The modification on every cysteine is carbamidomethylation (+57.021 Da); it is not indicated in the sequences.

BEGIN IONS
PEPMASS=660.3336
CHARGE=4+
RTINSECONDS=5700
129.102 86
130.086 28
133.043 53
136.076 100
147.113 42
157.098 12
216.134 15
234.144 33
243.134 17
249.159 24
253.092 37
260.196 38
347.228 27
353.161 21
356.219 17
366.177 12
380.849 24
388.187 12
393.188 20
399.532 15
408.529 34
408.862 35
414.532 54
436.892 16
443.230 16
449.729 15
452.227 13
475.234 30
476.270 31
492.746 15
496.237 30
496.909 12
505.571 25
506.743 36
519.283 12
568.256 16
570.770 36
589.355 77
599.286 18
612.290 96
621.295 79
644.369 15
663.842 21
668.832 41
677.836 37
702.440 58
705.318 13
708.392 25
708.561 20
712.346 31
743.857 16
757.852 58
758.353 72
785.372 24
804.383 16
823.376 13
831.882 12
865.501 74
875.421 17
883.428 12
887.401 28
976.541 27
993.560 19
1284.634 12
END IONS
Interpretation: HDLMAHVAHQTICMQYILELSK
Estimated confidence: 90%
PTMs: only the fixed ones; Formula: C115H184N32O33S3; Mass error: +7.1 ppm; Cleavages seen: 19 of 21; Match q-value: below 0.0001; Protein match: Hsp90 co-chaperone Cdc37 (LOC113499391, A0A7E5W5A9); Location: 201-222; Taxon: Trichoplusia ni; Neutral mass: 2637.305 Da; Order not fixed by the main ion series: H1-D2, M4-A5
Explained peaks:
ion	m/z
y(1)-18	129.102
y(1)-17	130.086
Imm-C(cam)	133.043
Imm-Y	136.076
y(1)	147.113
y(2)-18	216.134
y(2)	234.144
int(LE)	243.134
b(2)	253.092
y(3)	347.228
b(6)^2	353.161
int(ILE)	356.219
b(3)	366.177
b(10)^3	380.849
b(11)^3	414.532
b(12)^3	452.227
y(4)	476.270
b(13)^3	505.571
b(9)^2	506.743
int(YILE)	519.283
b(5)	568.256
b(10)^2	570.770
y(5)	589.355
b(11)-18^2	612.290
b(11)^2	621.295
b(12)-18^2	668.832
b(12)^2	677.836
y(6)	702.440
b(6)	705.318
b(13)^2	757.852
b(13)^2 13C	758.353
b(7)	804.383
b(14)^2	823.376
y(7)	865.501
b(8)	875.421
b(15)^2	887.401
y(8)-17	976.541
y(8)	993.560
y(10)	1284.634

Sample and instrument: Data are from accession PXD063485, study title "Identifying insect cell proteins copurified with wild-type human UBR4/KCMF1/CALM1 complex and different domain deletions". Taxon: Trichoplusia ni. Sample details: strain: High Five cells; material: purified recombinant human UBR4/KCMF1/CALM1 complex with copurified insect proteins; extract: HisTrap affinity and size-exclusion purification. Enzymatic digestion was performed using trypsin. These are HCD spectra acquired on Orbitrap Exploris 480.